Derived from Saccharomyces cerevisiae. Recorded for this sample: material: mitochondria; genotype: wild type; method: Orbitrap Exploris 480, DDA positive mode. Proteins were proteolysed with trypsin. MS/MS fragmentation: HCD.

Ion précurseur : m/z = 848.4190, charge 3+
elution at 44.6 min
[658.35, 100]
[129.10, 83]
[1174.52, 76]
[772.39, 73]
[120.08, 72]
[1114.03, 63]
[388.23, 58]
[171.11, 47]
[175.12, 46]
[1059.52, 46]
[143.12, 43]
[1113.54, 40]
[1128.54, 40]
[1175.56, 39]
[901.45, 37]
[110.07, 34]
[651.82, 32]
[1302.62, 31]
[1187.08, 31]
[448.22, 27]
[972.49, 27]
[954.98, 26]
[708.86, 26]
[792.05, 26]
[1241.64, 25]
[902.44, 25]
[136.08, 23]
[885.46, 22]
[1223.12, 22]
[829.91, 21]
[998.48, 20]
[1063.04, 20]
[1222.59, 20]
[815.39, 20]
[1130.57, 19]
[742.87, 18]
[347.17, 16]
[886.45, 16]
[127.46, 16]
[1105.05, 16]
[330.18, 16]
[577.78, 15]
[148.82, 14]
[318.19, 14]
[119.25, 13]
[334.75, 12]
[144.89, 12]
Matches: {"VAFTESHLQDIKDSAENPLTGDR": 0.99}
PTMs: none
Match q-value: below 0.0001
Taxon: Saccharomyces cerevisiae
Order not fixed by the main ion series: T4-E5, Q9-D10, P18-L19, G21-D22
Marked peaks:
- imm. H, 110.07
- imm. F, 120.08
- a2, 143.12
- b2, 171.11
- y1, 175.12
- y3, 347.17
- y4, 448.22
- y12++, 651.82
- y6, 658.35
- b13++, 742.87
- y7, 772.39
- y22+++, 815.39
- y15++, 829.91
- b8, 885.46
- y16++, 886.45
- y8, 901.45
- y17++, 954.98
- y9, 972.49
- y18++, 998.48
- y10, 1059.52
- y20++, 1113.54
- y20++ isotope, 1114.03
- b10, 1128.54
- y11, 1174.52
- y21++, 1187.08
- y22++, 1222.59
- b11, 1241.64
- y12, 1302.62